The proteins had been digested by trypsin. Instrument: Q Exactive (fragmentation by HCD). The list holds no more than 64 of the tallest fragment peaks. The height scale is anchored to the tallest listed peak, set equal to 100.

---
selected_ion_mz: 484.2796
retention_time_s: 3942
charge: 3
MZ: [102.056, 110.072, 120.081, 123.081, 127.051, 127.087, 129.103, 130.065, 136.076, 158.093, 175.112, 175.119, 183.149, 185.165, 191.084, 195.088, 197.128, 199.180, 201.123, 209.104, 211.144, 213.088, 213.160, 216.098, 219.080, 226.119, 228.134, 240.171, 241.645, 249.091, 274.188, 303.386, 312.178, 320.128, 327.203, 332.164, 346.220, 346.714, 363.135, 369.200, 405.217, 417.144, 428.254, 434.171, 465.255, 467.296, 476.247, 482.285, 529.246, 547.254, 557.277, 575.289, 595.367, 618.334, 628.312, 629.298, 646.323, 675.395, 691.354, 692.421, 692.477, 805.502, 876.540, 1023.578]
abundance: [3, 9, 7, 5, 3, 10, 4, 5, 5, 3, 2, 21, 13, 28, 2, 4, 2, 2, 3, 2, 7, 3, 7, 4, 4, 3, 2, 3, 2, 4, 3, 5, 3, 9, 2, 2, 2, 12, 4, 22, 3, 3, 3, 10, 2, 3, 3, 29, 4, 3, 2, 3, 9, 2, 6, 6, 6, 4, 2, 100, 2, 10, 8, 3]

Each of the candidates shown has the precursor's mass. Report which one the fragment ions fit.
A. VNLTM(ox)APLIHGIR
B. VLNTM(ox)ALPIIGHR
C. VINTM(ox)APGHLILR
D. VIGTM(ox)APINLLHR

Final answer: B, VLNTM(ox)ALPIIGHR. In terms of matched b and y ions, the counts are 11 for A, 16 for B, 9 for C and 3 for D.

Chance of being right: 99%
Peak labels:
imm(H)	110.072
y1-17	158.093
y1	175.119
internal LP-28	183.149
a2	185.165
internal M(ox)A-28	191.084
internal GH	195.088
internal LP	211.144
b2	213.160
internal NT	216.098
internal M(ox)A	219.080
internal LN	228.134
y4^2+	241.645
internal TM(ox)	249.091
y2	312.178
internal TM(ox)A	320.128
b3	327.203
internal M(ox)AL	332.164
y6^2+	346.714
internal NTM(ox)	363.135
y3	369.200
b4	428.254
internal NTM(ox)A	434.171
y4-17	465.255
y4	482.285
b5-18	557.277
b5	575.289
y5	595.367
b6-18	628.312
b6-17	629.298
b6	646.323
y6-17	675.395
y6	692.421
y7	805.502
y8	876.540
y9	1023.578